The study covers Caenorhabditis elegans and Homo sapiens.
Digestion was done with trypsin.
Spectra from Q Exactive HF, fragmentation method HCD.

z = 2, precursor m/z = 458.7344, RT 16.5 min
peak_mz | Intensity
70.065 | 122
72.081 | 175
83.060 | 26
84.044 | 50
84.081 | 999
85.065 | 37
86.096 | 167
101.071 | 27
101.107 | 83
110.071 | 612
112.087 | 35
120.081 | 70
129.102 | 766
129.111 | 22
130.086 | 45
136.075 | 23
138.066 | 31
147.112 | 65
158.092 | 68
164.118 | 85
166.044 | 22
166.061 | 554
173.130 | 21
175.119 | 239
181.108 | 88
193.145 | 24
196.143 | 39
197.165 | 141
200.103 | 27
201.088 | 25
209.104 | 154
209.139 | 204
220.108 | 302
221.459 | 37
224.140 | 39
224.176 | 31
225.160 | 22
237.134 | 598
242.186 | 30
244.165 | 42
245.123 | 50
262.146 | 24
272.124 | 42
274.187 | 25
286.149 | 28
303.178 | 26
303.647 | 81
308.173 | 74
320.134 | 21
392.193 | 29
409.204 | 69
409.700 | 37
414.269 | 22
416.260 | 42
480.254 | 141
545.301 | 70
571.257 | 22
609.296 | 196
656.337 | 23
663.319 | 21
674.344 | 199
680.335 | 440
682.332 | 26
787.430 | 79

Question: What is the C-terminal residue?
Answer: R = arginine.

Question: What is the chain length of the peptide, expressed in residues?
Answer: Residues: 8.

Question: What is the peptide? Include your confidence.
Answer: VHAEAFSR
Estimated probability: 0.99
Other candidates: n/a

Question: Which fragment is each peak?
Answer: 72.08 V immonium, 84.04 E-H2O immonium, 110.07 H immonium, 112.09 R-NH3 immonium, 120.08 F immonium, 158.09 y1-NH3+, 175.12 y1+, 209.14 a2+, 237.13 b2+, 245.12 y2-NH3+, 262.15 y2+, 272.12 internal-AEA, 308.17 b3+, 392.19 y3-NH3+, 409.20 y7++, 480.25 y4+, 609.30 y5+, 663.32 y6-NH3+, 680.34 y6+

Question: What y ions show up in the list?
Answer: y1, y2, y4, y5, y6 and y7.

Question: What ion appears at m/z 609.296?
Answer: You are looking at y5+ at m/z 609.296, which corresponds to the last 5 residues (EAFSR), charge 1+.